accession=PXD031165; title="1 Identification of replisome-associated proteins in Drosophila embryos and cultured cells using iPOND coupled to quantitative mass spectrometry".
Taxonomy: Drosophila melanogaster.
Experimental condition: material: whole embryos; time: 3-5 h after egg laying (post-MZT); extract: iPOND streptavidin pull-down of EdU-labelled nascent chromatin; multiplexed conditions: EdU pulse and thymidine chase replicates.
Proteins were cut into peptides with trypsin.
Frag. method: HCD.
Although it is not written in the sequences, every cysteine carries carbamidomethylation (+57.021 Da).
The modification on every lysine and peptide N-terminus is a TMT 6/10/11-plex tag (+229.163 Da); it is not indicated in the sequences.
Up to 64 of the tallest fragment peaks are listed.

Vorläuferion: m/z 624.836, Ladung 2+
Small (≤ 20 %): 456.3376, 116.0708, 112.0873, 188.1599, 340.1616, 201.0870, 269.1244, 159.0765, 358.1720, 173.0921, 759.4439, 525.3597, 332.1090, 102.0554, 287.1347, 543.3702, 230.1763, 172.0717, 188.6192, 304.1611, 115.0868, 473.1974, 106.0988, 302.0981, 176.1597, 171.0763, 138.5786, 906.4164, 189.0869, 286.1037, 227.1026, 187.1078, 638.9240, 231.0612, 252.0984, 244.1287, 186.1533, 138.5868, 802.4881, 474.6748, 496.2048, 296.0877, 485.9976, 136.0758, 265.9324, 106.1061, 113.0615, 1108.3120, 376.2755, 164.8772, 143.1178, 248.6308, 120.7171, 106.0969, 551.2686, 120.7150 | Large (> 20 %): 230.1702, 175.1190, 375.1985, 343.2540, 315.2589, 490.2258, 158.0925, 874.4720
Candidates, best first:
* LLSTDDAER [0.99]
Modifications: only the fixed ones
Chemical formula: C49[13C]4H90N13[15N]O20
Calculated mass: 1247.6560 Da
From protein: Precocious dissociation of sisters 5, isoform A (pds5, A1Z8S6)
Protein's organism: Drosophila melanogaster
Precursor neutral mass: 1247.657 Da
Peak identities:
| m/z | ion |
|---|---|
| 175.1190 | y1 |
| 304.1611 | y2 |
| 375.1985 | y3 |
| 490.2258 | y4 |
| 906.4164 | y8 |
| 343.2540 | b1 |
| 456.3376 | b2 |
| 543.3702 | b3 |
| 759.4439 | b5 |
| 874.4720 | b6 |
| 158.0925 | y1-NH3 |
| 287.1347 | y2-NH3 |
| 358.1720 | y3-NH3 |
| 473.1974 | y4-NH3 |
| 525.3597 | b3-H2O |
| 315.2589 | a1 |
| 171.0763 | int ST-H2O |
| 173.0921 | int AE-CO |
| 189.0869 | int ST |
| 201.0870 | int AE |
| 231.0612 | int DD |
| 302.0981 | int DDA |
| 332.1090 | int TDD |
| 102.0554 | immonium E |
| 112.0873 | immonium R-NH3 |
| 230.1702 | tag ion |